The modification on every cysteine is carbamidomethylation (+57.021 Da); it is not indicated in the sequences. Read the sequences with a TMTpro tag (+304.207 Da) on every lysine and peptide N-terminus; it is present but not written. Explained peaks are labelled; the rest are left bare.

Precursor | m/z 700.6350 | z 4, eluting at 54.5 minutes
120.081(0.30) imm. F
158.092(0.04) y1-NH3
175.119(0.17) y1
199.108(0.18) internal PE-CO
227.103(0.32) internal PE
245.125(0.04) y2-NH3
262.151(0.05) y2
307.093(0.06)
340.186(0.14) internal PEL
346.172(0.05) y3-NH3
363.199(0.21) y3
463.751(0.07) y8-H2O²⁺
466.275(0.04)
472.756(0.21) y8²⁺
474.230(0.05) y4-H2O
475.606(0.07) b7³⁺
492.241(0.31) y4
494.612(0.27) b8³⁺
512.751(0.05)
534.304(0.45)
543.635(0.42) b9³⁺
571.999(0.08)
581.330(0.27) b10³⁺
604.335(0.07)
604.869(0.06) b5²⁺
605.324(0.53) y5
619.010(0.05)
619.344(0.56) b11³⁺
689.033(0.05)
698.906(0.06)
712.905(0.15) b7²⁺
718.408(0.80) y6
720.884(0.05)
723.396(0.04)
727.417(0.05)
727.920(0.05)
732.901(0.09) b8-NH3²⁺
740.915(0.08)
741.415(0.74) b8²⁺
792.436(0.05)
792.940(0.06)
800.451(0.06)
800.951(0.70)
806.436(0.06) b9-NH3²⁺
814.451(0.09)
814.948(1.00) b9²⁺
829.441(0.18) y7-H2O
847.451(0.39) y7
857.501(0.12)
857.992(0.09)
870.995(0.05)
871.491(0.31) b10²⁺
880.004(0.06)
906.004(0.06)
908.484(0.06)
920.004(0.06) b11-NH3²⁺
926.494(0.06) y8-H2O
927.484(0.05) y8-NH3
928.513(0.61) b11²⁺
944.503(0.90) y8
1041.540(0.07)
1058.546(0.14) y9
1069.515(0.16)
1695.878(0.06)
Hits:
- RKGEESEGFLNPELLETSR (prob. 0.99)
Mods: only the fixed ones | Theoretical neutral mass: 2798.5060 Da | Mass error: +1.8 ppm | Intensity explained: 77% | Bonds covered: 13 of 18 | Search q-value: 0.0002 | Source protein: E3 ubiquitin-protein ligase RBBP6 (RBBP6, Q7Z6E9) | Organism: Homo sapiens

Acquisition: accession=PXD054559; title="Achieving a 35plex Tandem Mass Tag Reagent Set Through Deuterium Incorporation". Material from Homo sapiens was analysed. Sample conditions: material: cells. The digesting enzyme was trypsin. Fragmentation by HCD.